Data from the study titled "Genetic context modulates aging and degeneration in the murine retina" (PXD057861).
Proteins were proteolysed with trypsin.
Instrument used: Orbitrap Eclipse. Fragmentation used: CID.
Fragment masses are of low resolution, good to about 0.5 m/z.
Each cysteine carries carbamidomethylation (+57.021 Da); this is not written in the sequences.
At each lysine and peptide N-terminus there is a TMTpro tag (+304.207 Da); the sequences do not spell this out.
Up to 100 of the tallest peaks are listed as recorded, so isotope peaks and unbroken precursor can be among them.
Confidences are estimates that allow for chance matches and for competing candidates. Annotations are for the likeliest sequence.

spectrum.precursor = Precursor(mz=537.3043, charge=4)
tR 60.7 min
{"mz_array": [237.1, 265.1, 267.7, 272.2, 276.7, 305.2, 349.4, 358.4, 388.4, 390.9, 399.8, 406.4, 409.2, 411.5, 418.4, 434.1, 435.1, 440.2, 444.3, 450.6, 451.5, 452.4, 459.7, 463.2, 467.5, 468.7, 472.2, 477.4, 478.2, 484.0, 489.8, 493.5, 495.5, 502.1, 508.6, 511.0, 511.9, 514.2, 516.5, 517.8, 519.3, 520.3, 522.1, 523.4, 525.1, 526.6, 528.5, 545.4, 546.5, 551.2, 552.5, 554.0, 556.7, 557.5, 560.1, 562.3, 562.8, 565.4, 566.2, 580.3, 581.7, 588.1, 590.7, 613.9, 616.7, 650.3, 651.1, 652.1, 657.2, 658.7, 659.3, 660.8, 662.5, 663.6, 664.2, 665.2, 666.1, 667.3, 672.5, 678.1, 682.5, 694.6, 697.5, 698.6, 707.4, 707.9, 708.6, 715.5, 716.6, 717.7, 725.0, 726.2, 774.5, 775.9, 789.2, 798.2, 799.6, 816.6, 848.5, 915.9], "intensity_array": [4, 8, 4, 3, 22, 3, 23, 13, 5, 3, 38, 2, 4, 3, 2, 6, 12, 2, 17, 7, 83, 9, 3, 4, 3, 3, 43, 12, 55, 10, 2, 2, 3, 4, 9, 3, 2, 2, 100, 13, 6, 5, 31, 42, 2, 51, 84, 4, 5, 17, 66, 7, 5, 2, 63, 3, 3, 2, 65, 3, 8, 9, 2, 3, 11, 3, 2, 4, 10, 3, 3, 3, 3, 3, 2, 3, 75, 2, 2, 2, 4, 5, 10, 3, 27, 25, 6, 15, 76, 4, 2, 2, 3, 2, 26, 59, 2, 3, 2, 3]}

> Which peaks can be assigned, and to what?
451.5 y1 +K; 552.5 y2 +T; 715.5 y3 +Y; 358.4 y3 2+; 816.6 y4 +T; 418.4 b1 +I; 682.5 b3 +YT; 484.0 b5 2+ +FH; 588.1 b7 2+ +AH; 616.7 b8 2+ +G; 666.1 b9 2+ +V; 716.6 b10 2+ +T; 798.2 b11 2+ +Y; 566.2 b12 3+ +T; 697.5 y3-H2O; 657.2 b9-H2O 2+; 707.4 b10-H2O 2+; 789.2 b11-H2O 2+; 478.2 b10 3+ or y6-H2O 2+; 452.4 y1 iso1; 698.6 y3-H2O iso1

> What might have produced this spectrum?
IYTFHAHGVTYTK
ID confidence: very high
Other possibilities: none